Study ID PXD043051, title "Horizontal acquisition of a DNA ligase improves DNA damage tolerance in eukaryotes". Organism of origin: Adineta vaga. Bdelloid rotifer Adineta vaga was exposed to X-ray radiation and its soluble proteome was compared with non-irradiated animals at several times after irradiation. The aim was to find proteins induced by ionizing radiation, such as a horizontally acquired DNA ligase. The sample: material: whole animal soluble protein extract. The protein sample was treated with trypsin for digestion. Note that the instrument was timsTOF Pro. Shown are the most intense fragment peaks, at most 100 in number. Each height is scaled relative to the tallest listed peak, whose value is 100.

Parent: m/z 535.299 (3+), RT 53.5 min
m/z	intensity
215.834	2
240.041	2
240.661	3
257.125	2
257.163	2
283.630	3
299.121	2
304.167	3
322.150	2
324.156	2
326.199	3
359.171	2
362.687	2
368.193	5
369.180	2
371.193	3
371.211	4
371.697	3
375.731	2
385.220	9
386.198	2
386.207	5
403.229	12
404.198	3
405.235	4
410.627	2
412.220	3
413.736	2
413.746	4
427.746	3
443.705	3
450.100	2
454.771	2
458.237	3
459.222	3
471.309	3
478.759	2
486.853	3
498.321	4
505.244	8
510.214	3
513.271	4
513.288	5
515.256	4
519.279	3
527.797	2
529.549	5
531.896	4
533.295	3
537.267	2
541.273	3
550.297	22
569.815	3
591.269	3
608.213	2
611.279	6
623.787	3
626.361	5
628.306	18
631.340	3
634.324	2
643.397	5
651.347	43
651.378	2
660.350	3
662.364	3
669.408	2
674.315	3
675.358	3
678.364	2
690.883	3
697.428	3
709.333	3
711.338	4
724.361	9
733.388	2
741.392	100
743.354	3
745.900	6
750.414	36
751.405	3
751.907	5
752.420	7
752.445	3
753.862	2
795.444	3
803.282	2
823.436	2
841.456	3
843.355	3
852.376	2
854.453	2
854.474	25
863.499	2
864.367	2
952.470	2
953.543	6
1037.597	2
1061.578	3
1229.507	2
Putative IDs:
* IDRLQDIVTFQQK [99%]
Chemical formula: C71H118N20O22
Precursor neutral mass: 1602.875 Da
Assigned peaks:
mz,ion
741.392,b6
651.347,y5
750.414,y6
854.474,b7
550.297,y4
403.229,y3
724.361,b6-NH3
385.220,b3
505.244,internal TFQQ
953.543,b8
745.900,y12++
368.193,b3-NH3
626.361,b5
386.207,y3-NH3
519.279,b9-NH3++
427.746,b7++
634.324,y5-NH3
527.797,b9++
257.125,internal QQ
362.687,b6-NH3++
863.499,y7
257.163,y2-H2O
733.388,y6-NH3